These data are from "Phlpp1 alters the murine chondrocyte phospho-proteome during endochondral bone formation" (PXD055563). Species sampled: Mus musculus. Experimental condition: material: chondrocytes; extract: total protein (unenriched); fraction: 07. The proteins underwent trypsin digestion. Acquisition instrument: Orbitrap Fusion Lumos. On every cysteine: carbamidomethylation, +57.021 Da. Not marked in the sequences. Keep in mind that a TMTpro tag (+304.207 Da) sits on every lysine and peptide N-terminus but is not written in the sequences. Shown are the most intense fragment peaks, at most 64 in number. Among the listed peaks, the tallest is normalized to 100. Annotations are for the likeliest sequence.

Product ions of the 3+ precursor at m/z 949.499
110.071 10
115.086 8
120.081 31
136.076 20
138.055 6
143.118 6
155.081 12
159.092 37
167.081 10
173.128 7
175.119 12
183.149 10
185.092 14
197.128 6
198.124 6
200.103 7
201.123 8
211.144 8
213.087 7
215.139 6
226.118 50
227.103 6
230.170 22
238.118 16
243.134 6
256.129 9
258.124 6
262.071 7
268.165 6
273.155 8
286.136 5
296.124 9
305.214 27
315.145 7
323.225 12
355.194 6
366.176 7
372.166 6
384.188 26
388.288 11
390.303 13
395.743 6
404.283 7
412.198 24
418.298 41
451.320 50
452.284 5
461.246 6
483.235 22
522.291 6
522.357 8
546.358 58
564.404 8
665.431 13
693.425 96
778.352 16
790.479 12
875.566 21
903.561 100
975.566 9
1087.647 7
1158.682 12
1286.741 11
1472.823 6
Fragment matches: 296.124 y2 +NY; 778.352 y6; 418.298 b1 +L; 546.358 b2 +Q; 693.425 b3 +F; 790.479 b4 +P; 903.561 b5 +L; 1087.647 b7 +PS; 1158.682 b8 +A; 1286.741 b9 +Q; 1472.823 b10 +W; 390.303 a1; 665.431 a3; 875.566 a5; 155.081 internal PG; 167.081 internal PS-H2O; 173.128 internal SL-CO; 183.149 internal PL-CO; 185.092 internal PS; 198.124 internal PQ-CO; 200.103 internal AQ; 201.123 internal SL; 211.144 internal PL; 215.139 internal LE-CO; 226.118 internal PQ; 227.103 internal EP; 238.118 internal PSA-H2O; 243.134 internal LE; 256.129 internal PSA; 258.124 internal WA; 268.165 internal PGI; 315.145 internal QW; 372.166 internal WAN; 384.188 internal PSAQ; 412.198 internal PQW; 483.235 internal PQWA; 120.081 immonium F; 136.076 immonium Y; 159.092 immonium W; 305.214 whole tag
Sequence: LQFPLPSAQWSLEPGIPQWANY
Reliability: 0.99
Modified residues: only the fixed ones | Matched intensity: 77% | Bonds covered: 11 of 21 | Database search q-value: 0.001 | Peptide ends: one end was not made by the enzyme | Order taken from the database: P6-S7, S11-I16, P17-A20, N21-Y22